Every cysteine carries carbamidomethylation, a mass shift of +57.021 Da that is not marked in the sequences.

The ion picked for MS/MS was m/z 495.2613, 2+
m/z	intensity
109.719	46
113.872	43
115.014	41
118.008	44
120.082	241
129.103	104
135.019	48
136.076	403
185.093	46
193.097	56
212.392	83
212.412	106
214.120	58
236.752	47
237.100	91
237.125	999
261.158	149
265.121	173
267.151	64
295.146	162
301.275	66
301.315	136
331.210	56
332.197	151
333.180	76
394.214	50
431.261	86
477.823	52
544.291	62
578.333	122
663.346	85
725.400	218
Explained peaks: 261.158 y2 +NK | 332.197 y3 +A | 431.261 y4 +V | 578.333 y5 +F | 725.400 y6 +F | 265.121 b2 +TY | 129.103 y1-H2O | 237.125 a2 | 267.151 int. FF-CO | 295.146 int. FF | 394.214 int. FFV | 120.082 immonium F | 136.076 immonium Y
Best hit: TYFFVANK
Assignment confidence: high, 99%
Calculated monoisotopic mass: 988.5018 Da
Share of listed intensity explained: 70%
Cleavages seen: 5 of 7
Neutral mass: 988.508 Da

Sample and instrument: The biological source of the sample is Homo sapiens. Conditions of this sample: material: explant culture medium; clinical group: normal (Collins grade 0-1); treatment: mechanical injury + TNF-alpha/IL-6/sIL-6R; dose: 60% strain impact; 25 ng/mL TNF-alpha + 50 ng/mL IL-6 + 250 ng/mL sIL-6R; time: pooled medium days 3-21; medium: low-glucose phenol red-free DMEM. Protein cleavage by trypsin. MS/MS on Q Exactive HF-X, fragmentation by HCD.